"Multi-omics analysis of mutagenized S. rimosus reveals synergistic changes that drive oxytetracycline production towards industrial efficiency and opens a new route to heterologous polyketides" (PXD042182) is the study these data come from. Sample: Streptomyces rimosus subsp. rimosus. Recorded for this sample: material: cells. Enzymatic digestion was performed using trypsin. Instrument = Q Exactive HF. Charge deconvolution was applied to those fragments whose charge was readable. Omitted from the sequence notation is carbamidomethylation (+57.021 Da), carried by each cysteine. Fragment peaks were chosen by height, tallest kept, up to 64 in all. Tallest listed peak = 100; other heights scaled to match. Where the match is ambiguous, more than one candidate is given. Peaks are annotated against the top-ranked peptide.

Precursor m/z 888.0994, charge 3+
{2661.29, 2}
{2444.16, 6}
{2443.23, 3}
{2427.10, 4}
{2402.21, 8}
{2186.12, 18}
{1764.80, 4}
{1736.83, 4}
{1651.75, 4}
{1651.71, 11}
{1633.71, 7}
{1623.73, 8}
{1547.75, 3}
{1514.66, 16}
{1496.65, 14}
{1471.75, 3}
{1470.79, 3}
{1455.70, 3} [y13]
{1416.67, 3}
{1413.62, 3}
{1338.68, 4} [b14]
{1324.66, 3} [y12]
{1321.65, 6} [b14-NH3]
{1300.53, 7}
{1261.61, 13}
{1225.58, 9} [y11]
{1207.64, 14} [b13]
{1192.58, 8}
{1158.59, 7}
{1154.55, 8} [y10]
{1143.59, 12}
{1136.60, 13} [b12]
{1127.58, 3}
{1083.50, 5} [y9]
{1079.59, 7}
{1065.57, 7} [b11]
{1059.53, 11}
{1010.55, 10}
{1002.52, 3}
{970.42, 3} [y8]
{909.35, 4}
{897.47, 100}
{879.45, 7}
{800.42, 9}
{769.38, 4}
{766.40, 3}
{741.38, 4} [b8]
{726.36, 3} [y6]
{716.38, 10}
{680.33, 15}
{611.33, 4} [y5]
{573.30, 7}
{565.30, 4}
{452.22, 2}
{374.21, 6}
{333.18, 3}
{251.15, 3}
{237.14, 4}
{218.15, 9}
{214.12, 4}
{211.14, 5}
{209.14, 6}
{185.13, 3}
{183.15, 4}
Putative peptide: HAGHAVPAPVQAAMVAALEDDAHVER
Confidence: highly likely, 90%
Modifications: none
Precursor mass error: -11.9 ppm
Explained intensity: 17%
Bond coverage: 11 of 25
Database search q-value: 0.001
Measured neutral mass: 2661.276 Da
Order not fixed by the main ion series: H1-A8, P9-Q11, E19-D20, A22-R26
Likely also present: GCGPEGDHVYLDLTHLPPEQLDAK (3+, m/z 887.76): y2 218.15, y3 333.18, y7 800.42, y8 897.47, b9 909.35, y9 1010.55, b12 1300.53, b13 1413.62, b14 1514.66, b16 1764.80